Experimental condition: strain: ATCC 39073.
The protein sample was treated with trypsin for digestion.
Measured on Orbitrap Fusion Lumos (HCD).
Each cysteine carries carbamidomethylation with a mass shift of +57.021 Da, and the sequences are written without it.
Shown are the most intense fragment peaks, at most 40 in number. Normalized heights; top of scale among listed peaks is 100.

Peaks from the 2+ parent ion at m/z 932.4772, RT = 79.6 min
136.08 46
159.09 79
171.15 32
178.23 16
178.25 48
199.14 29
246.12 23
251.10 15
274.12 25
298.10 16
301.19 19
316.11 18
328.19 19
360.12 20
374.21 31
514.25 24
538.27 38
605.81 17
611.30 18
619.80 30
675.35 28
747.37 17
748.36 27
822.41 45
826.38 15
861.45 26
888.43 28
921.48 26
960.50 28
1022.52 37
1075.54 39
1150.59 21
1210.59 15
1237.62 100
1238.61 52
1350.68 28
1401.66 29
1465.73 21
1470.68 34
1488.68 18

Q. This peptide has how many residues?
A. The peptide has 17 residues.

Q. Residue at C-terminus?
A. R = arginine.

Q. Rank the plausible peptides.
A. VVEADISQTVFSVDQAR (confidence 99%)

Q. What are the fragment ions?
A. 374.21 y3, 675.35 y6, 822.41 y7, 921.48 y8, 1022.52 y9, 1150.59 y10, 1237.62 y11, 1350.68 y12, 1465.73 y13, 199.14 b2, 328.19 b3, 514.25 b5, 171.15 a2, 298.10 internal EAD-18, 316.11 internal EAD

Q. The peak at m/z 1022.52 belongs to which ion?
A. The peak at m/z 1022.52 belongs to y9, i.e. the last 9 residues (TVFSVDQAR), charge 1+.

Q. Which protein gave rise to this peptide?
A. Alanine racemase (Moth_2167, Q2RGI3), residues 93 to 109; the same sequence is also encoded elsewhere (other genes: 2).